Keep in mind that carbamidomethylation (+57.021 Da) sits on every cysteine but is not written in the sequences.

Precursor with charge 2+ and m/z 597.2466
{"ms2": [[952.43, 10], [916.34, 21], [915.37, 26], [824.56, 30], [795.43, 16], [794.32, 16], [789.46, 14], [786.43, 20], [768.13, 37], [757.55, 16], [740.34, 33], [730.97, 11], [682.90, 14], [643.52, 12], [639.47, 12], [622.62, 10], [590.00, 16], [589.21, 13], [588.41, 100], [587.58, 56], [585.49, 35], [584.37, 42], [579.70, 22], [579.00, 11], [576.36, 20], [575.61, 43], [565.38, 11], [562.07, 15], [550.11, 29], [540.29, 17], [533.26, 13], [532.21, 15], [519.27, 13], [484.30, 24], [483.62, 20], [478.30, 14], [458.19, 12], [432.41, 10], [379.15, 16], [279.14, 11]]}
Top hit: YDEM[+15.9949]VDFMK [0.99]
Mods: oxidation on M4
Chemical formula: C52H76N10O18S2
Share of listed intensity explained: 23%
Bonds covered: 4 of 8
Species: Ceratopteris richardii
Neutral mass: 1192.479 Da
Order not fixed by the main ion series: Y1-D2, D6-K9
Marked peaks: 279.14 b2; 458.19 y7 2+; 540.29 y4; 588.41 p-H2O 2+; 639.47 y5; 786.43 y6; 915.37 y7

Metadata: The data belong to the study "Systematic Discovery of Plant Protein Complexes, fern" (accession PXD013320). The sample under study is from Ceratopteris richardii. Experimental condition: run type: fraction series; material: frond extract; extract: native extract, size exclusion chromatography. Peptides were produced with trypsin as the protease. MS/MS acquired on Orbitrap Fusion. Expect fragment mass errors of up to 0.5 m/z.